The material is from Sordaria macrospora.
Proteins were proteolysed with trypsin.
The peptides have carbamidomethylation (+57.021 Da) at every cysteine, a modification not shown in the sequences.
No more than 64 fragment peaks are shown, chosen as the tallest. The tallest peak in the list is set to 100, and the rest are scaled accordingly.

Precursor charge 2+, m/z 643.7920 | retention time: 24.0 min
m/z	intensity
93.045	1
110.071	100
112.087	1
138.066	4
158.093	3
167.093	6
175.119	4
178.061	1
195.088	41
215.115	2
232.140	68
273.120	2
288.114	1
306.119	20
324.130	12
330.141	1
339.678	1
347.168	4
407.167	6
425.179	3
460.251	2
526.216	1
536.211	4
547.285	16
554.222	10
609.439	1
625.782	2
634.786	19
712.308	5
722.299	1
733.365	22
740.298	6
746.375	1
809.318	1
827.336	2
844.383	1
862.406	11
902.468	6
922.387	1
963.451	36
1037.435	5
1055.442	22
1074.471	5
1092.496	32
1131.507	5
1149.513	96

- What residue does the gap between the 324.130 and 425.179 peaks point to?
  The gap amounts to 101.049; the matching residue is threonine (T) at residue mass 101.048.

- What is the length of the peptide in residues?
  A total of 11 residues.

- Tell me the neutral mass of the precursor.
  A neutral mass of 1285.569 Da follows from (m/z − 1.00728) × 2.

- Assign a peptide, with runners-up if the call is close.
    HGETEWSLDGR (99%)

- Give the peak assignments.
  110.071,imm(H)
112.087,imm(R-NH3)
158.093,y1-NH3
167.093,a2
175.119,y1
195.088,b2
215.115,y2-NH3
232.140,y2
306.119,b3-H2O
324.130,b3
330.141,y3-NH3
347.168,y3
407.167,b4-H2O
425.179,b4
460.251,y4
536.211,b5-H2O
547.285,y5
554.222,b5
634.786,precursor-H2O 2+
712.308,a6
722.299,b6-H2O
733.365,y6
740.298,b6
809.318,b7-H2O
827.336,b7
862.406,y7
963.451,y8
1037.435,b9-H2O
1055.442,b9
1092.496,y9
1131.507,y10-H2O
1149.513,y10

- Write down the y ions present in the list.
  y1, y2, y3, y4, y5, y6, y7, y8, y9 and y10.

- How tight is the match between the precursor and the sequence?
  The theoretical value, m/z 643.7916, yields a relative error of +0.6 ppm.

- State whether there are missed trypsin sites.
  No missed cleavages.